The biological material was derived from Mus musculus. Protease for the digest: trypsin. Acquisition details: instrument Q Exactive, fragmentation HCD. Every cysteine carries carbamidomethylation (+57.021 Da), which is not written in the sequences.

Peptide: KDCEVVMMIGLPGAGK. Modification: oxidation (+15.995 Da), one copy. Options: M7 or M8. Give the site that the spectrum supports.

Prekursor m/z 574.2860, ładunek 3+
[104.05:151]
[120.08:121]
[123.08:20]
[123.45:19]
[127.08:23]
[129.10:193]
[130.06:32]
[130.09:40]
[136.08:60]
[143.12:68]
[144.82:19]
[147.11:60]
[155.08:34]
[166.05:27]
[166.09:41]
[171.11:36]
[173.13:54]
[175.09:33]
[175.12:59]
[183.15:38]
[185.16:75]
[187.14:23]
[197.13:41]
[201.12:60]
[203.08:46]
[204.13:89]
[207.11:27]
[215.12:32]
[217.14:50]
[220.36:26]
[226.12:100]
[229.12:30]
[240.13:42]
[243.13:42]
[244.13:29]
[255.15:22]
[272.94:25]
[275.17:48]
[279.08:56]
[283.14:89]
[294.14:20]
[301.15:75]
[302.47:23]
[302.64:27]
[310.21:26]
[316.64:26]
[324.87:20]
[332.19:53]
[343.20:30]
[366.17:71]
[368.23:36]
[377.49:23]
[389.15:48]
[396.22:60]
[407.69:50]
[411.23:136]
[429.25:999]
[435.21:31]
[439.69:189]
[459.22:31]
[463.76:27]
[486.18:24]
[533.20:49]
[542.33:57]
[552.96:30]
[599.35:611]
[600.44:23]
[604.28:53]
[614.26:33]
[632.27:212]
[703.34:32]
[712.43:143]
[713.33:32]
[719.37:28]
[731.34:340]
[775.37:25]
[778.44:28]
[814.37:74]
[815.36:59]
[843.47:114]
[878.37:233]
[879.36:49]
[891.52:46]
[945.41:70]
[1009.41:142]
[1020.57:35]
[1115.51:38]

Ion evidence (b7^2+ at 439.69, y9 at 843.47 and b7 at 878.37) fits M7, not M8. The modification is on M7: KDCEVVM[+15.9949]MIGLPGAGK.

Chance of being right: 99%
What each peak is: y5 at 429.25 | y7 at 599.35 | b6 at 731.34 | b7 at 878.37 | b5 at 632.27 | y1-18 at 129.10 | b7^2+ at 439.69 | immonium M at 104.05 | y8 at 712.43 | b8 at 1009.41 | y9 at 843.47 | b2-18 at 226.12 | int. PGAG at 283.14 | y2 at 204.13 | b7-64 at 814.37 | b6^2+ at 366.17 | b8-64 at 945.41 | int. IG-28 at 143.12 | int. EV-28 at 201.12 | y1 at 147.11 | y6 at 542.33 | int. M[+15.9949]M at 279.08 | a5 at 604.28 | y4 at 332.19 | b4 at 533.20 | int. CEV at 389.15 | y3 at 275.17 | y1-17 at 130.09 | int. IG at 171.11 | int. PG at 155.08 | b5-18 at 614.26 | a6 at 703.34 | y5^2+ at 215.12 | b6-18 at 713.33 | int. EV at 229.12 | prec-64^3+ at 552.96 | b2 at 244.13 | b5^2+ at 316.64